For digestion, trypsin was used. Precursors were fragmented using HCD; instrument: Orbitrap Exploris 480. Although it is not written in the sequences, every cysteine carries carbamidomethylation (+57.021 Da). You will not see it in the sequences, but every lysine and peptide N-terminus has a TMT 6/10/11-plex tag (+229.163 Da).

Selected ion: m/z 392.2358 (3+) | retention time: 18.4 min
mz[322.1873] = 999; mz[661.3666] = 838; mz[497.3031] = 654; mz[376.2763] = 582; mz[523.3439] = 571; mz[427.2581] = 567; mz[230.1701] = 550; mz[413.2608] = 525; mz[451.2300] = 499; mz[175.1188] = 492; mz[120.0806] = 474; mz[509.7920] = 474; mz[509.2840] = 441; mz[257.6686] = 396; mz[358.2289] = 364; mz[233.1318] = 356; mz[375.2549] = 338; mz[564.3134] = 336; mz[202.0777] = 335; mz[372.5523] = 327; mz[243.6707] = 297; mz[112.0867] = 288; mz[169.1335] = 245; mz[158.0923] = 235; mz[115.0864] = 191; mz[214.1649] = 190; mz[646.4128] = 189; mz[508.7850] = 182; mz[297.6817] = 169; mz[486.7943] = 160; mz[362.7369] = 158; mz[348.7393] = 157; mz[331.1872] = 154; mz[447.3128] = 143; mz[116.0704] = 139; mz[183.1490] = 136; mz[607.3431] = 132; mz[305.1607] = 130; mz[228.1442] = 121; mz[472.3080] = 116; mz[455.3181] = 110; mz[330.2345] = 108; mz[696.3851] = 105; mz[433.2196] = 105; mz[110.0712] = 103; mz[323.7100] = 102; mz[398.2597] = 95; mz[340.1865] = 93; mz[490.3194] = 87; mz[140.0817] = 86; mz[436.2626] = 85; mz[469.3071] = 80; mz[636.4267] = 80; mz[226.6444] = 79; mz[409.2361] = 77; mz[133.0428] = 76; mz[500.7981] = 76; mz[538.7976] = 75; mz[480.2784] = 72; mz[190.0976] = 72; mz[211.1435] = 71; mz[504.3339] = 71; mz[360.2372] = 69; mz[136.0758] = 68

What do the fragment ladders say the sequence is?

Charge 3+ and m/z 392.2358 put the neutral mass of the precursor at 1173.686 Da.

We read the y series from the C-terminus, starting from water plus a proton (19.018):
y1 175.1188: +156.1010 = R
y2 322.1873: +147.0685 = F
y3 451.2300: +129.0427 = a gap consistent with E
y4 564.3134: +113.0834 = L/I
y5 661.3666: +97.0532 = P
From the last y ion to the whole peptide (MH+): 513.33 = possibly Q + R, after taking off the terminal +229.16

The steps fix [513.33 Da]PL[129.0427 Da]FR, where a mass stands for residues that they leave open. Each L may be isoleucine.

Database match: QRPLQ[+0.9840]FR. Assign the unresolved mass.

[+229.1629]-QR accounts for the 513.33 gap (calc. 513.323).
Q[+0.9840] accounts for the 129.0427 gap (calc. 129.043).
The peptide's calculated mass is 1173.682 Da.

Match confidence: 99%
Ions assigned: imm(R-17) 112.0867 | imm(F) 120.0806 | y1-17 158.0923 | y1 175.1188 | internal PL-28 183.1490 | internal PL 211.1435 | tag ion 230.1701 | b2(2+) 257.6686 | b3-17(2+) 297.6817 | y2-17 305.1607 | y2 322.1873 | a1 330.2345 | y5(2+) 331.1872 | internal PLQ[+0.9840] 340.1865 | b1 358.2289 | b4(2+) 362.7369 | y6(2+) 409.2361 | b5(2+) 427.2581 | y3-18 433.2196 | y3 451.2300 | b2-17 497.3031 | y4 564.3134 | y5 661.3666